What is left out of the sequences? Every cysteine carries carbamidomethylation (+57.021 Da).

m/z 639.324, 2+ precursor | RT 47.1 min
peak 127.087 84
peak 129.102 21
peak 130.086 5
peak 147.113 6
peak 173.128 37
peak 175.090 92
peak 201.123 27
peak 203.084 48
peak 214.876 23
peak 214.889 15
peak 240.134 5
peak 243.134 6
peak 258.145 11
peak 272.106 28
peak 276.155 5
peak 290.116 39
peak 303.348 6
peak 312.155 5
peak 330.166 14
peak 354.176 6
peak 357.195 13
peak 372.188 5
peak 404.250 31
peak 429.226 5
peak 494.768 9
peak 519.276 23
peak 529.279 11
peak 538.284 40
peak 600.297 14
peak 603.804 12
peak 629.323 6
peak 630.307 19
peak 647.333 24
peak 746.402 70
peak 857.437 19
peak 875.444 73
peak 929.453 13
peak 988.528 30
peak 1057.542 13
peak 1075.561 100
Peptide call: AMSLEVQDKEK - high
Modifications: none
Formula: C53H92N14O20S
Share of listed intensity explained: 81%
Cleavages seen: 10 of 10
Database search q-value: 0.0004
Residues whose order the peaks leave open: none
Peak identities:
  129.10 y1-H2O
  130.09 y1-NH3
  147.11 y1
  173.13 internal SL-CO
  175.09 a2
  201.12 internal SL
  203.08 b2
  243.13 internal LE
  258.15 y2-H2O
  272.11 b3-H2O
  276.16 y2
  290.12 b3
  312.16 internal SLE-H2O
  330.17 internal SLE
  372.19 internal QDK
  404.25 y3
  429.23 y7-H2O²⁺
  494.77 y8²⁺
  519.28 y4
  529.28 y9-H2O²⁺
  538.28 y9²⁺
  603.80 y10²⁺
  629.32 y5-H2O
  647.33 y5
  746.40 y6
  857.44 y7-H2O
  875.44 y7
  988.53 y8
  1057.54 y9-H2O
  1075.56 y9

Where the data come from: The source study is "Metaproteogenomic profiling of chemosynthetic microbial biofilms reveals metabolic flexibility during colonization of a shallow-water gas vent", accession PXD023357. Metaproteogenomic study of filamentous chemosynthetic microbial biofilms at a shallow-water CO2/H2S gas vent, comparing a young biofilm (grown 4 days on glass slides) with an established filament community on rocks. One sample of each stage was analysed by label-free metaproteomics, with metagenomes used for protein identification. Conditions of this sample: organism: microbial mat metagenome (Epsilon- and Gammaproteobacteria); material: filamentous microbial biofilm; setting: shallow-water marine gas vent, about 3 m depth; extract: total protein, Laemmli buffer and urea, in-gel trypsin digest; method: label-free nanoLC-MS/MS, C18, Q Exactive HF, data-dependent acquisition. enzyme=trypsin.